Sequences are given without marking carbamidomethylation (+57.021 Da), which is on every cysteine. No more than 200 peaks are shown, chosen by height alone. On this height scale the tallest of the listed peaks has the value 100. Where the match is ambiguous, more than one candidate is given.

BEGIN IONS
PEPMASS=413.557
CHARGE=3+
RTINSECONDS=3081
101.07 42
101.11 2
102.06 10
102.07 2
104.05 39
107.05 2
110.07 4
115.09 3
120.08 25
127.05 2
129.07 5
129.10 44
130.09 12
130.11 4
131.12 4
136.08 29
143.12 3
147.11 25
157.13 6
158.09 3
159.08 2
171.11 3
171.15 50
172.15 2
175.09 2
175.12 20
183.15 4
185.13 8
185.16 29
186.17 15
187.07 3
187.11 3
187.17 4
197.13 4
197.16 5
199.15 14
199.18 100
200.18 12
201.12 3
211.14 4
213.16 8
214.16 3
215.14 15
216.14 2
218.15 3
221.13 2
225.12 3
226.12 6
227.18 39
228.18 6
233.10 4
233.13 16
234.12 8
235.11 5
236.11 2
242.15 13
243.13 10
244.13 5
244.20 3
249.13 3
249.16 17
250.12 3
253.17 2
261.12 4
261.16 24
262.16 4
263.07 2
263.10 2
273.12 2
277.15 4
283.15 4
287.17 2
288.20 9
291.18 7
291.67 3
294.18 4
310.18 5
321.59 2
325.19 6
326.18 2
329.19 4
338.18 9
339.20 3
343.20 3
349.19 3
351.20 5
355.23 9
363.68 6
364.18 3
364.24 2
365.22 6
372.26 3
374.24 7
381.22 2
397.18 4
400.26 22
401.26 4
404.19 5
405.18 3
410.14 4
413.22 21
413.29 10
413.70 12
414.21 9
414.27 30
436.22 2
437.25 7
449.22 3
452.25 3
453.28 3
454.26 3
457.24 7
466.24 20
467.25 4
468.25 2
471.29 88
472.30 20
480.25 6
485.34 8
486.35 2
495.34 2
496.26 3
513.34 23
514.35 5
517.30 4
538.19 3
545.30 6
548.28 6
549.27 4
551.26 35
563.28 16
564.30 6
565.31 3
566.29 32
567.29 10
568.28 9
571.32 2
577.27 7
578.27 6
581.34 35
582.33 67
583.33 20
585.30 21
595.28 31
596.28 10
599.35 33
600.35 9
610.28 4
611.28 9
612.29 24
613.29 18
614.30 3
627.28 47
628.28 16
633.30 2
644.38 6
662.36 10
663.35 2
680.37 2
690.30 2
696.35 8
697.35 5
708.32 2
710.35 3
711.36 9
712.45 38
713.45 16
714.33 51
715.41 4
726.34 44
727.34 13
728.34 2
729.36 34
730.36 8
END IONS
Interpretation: KSALIMEQYR
Reliability: 90%
Modifications: none; Formula: C54H91N15O16S; Monoisotopic mass: 1237.6489 Da; Cleavages seen: 7 of 9; Measured neutral mass: 1237.649 Da; Residues whose order the peaks leave open: K1-A3
Fragment ions: 101.07 Imm-Q | 104.05 Imm-M | 595.28 y4 | 136.08 Imm-Y | 513.34 b5 | 400.26 b4 | 466.24 y3 | 175.12 y1 | 102.06 Imm-E | 596.28 y4 iso1 | 338.18 y2 | 485.34 a5 | 577.27 y4-H2O | 644.38 b6 | 514.35 b5 iso1 | 401.26 b4 iso1 | 467.25 y3 iso1 | 158.09 y1-NH3 | 372.26 a4 | 449.22 y3-NH3 | 708.32 y5-H2O | 287.17 b3 | 101.11 a1 | 486.35 a5 iso1 | 102.07 Imm-Q iso1
Probably co-isolated: ILQPLNK (2+, m/z 413.26): 147.11 y1 | 227.18 b2 | 261.16 y2 | 355.23 b3 | 374.24 y3 | 471.29 y4 | 599.35 y5

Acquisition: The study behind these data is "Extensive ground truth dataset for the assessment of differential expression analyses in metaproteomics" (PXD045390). Digestion: trypsin. Instrument used: Orbitrap Exploris 480. Fragmentation used: HCD.